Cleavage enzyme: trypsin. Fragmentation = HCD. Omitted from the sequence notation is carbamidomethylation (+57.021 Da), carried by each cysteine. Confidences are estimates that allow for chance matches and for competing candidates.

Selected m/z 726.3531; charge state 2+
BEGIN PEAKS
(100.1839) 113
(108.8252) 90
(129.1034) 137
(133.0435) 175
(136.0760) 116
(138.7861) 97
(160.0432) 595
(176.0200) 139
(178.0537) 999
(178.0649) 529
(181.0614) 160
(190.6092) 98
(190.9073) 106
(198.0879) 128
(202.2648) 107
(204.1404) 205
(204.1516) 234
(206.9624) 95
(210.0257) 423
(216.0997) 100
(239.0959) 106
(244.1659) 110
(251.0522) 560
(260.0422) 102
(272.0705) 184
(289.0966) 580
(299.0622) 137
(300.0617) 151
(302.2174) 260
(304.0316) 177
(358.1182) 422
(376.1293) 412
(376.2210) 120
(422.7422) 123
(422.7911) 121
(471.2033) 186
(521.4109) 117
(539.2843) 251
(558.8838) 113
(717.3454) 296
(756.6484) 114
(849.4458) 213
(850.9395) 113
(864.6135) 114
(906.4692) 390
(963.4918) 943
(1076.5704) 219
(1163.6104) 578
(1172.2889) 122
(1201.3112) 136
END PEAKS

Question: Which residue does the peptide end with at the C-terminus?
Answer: It is lysine (K).

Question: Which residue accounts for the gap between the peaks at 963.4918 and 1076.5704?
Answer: Gap of 113.0786 observed, consistent with residue mass 113.0841 for leucine or isoleucine (L/I).

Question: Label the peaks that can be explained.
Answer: y4 = 376.22 | y5 +Y = 539.28 | y9 = 849.45 | y10 +G = 906.47 | y11 +G = 963.49 | y12 +L = 1076.57 | y13 +S = 1163.61 | b2 +CQ = 289.10 | b3 +S = 376.13 | y1-H2O = 129.10 | b2-NH3 = 272.07 | b3-H2O = 358.12 | b4-H2O = 471.20 | a1 = 133.04 | p-H2O^2+ = 717.35 | QS-H2O internal = 198.09 | QS internal = 216.10 | imm Y = 136.08

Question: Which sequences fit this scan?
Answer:
  CQSLGGPAAAYATGK | high, 99%

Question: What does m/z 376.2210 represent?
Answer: The peak at m/z 376.2210 is the ion y4, which here means the last 4 residues (ATGK), charge 1+.

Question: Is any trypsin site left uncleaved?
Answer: It has none.

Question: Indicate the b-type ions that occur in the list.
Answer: b2 and b3.